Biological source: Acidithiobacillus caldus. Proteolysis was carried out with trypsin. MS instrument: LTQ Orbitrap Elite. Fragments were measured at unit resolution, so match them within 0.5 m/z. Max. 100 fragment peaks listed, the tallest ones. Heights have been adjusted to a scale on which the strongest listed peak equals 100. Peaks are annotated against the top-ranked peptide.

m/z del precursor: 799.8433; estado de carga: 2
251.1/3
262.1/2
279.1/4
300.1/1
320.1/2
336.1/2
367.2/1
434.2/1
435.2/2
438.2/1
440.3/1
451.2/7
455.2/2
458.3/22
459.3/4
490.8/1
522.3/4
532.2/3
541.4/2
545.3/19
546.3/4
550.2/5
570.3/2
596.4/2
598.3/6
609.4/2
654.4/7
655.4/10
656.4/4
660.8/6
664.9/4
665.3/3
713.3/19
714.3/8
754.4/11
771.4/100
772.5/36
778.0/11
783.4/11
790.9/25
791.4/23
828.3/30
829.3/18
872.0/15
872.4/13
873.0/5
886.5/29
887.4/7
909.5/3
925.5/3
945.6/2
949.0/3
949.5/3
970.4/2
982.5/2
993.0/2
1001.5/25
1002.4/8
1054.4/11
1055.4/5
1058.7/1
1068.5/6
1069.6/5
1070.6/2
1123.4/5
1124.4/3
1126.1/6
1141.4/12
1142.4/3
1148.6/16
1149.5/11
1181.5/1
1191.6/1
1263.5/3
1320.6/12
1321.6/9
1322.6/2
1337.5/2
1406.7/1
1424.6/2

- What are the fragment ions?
  251.1 = a2 | 262.1 = y2 | 279.1 = b2 | 336.1 = b3 | 451.2 = b4 | 458.3 = y4 | 459.3 = y4 13C | 545.3 = y5 | 546.3 = y5 13C | 598.3 = b5 | 660.8 = y12++ | 713.3 = b6 | 714.3 = b6 13C | 754.4 = y7-NH3 | 771.4 = y7 | 772.5 = y7 13C | 790.9 = parent-H2O++ | 828.3 = b7 | 829.3 = b7 13C | 886.5 = y8 | 887.4 = y8 13C | 925.5 = b8 | 1001.5 = y9 | 1002.4 = y9 13C | 1054.4 = b9 | 1055.4 = b9 13C | 1123.4 = b10-H2O | 1141.4 = b10 | 1142.4 = b10 13C | 1148.6 = y10 | 1149.5 = y10 13C | 1263.5 = y11 | 1320.6 = y12 | 1321.6 = y12 13C | 1337.5 = b12 | 1424.6 = b13

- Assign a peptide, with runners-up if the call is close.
  MFGDFDDPESPVSR, probability 99%

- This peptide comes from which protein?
  Ferredoxin (BAE27_00960, A0A1E7YR69), residues 163 to 176.

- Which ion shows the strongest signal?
  Identity of m/z 771.4: y7 - the last 7 residues (PESPVSR), charge 1+.

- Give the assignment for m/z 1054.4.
  m/z 1054.4 is assigned as b9, that is, the first 9 residues (MFGDFDDPE), charge 1+.